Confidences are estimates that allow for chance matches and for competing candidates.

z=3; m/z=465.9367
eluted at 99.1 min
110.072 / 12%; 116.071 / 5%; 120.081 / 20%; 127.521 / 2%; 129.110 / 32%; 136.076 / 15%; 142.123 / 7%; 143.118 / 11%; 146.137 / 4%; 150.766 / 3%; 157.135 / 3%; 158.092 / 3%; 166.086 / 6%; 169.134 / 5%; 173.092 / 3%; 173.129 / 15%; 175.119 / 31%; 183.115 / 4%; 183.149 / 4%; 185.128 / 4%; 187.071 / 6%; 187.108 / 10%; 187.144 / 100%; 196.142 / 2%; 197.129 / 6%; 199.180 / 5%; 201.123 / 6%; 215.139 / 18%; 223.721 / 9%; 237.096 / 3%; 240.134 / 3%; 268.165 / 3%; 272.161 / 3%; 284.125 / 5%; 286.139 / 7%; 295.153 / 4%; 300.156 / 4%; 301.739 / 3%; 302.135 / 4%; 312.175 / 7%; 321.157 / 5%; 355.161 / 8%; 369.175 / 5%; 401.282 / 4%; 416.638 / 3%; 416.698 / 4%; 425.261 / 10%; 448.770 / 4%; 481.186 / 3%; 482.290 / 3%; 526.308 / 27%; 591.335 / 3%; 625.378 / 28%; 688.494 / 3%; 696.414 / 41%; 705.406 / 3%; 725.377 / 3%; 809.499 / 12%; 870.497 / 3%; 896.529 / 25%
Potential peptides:
#1 TLADVSLAVTLHR, 99%
PTMs: none | Calculated monoisotopic mass: 1394.7882 Da | Bonds covered: 9 of 12 | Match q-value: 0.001 | Protein match: Ganglioside-induced differentiation-associated protein 1 (GDAP1, Q8TB36) | Precursor neutral mass: 1394.788 Da | Cleavage: one end was not made by the enzyme
Ions assigned: 187.144: a2, 696.414: y6, 175.119: y1, 625.378: y5, 526.308: y4, 896.529: y8, 215.139: b2, 173.129: int(SL-28), 809.499: y7, 110.072: immonium H, 425.261: y3, 187.108: int(VS), 312.175: y2, 286.139: int(ADV), 187.071: int(AD), 201.123: int(SL), 197.129: b2-18, 284.125: int(DVS-18), 183.115: int(SL-18), 295.153: y2-17, 185.128: int(LA), 300.156: int(LAD), 302.135: int(DVS), 448.770: y8^2+, 268.165: b3-18, 591.335: y11^2+, 157.135: int(LA-28), 870.497: b9, 158.092: y1-17, 272.161: int(SLA)

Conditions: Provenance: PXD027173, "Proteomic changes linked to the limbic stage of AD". The biological material was derived from Homo sapiens. Conditions of this sample: material: brain tissue, entorhinal cortex; clinical group: Alzheimer's disease (Braak stage III-IV); extract: NAS-d3 chemical acetylation, unenriched peptides (global proteome and acetylome). Proteins were digested with trypsin. Peptides were fragmented with HCD and the spectra were recorded on Q Exactive HF.